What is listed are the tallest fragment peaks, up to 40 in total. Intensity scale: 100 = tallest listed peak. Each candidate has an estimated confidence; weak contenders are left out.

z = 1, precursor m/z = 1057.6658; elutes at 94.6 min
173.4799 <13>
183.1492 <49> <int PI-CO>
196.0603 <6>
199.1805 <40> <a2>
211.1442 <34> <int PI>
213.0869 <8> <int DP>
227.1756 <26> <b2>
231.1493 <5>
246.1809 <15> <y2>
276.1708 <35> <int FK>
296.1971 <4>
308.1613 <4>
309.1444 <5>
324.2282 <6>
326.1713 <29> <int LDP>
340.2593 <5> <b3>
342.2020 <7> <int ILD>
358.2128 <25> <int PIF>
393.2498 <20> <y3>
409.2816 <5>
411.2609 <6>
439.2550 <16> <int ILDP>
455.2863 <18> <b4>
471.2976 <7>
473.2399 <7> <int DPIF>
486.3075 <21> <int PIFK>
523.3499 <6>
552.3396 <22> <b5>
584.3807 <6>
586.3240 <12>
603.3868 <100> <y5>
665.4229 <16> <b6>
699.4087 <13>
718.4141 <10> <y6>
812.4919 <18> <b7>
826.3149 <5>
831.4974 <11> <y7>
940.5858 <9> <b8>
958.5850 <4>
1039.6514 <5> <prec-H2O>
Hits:
1) LILDPIFKV (99%)
Calculated mass: 1056.6583 Da
Precursor error: +0.2 ppm
Explained intensity: 84%
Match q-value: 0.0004
Observed mass: 1056.659 Da

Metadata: Sample organism: Homo sapiens. The study characterises the HLA class I immunopeptidome of an Ewing sarcoma cell line expressing HLA-A*02:01 to find presented epitopes of the tumour-associated antigen LOXHD1. Cells were analysed before and after interferon gamma exposure, and the eluted peptides were fractionated into pools before LC-MS. Recorded for this sample: run type: fraction series; strain: SK-N-MC expressing HLA-A*02:01; material: cells; health: Ewing sarcoma; treatment: untreated; extract: HLA class I peptides (bb7.2 immunoprecipitation); fraction: 2. Undigested sample; no protease applied. Data acquired on Orbitrap Fusion.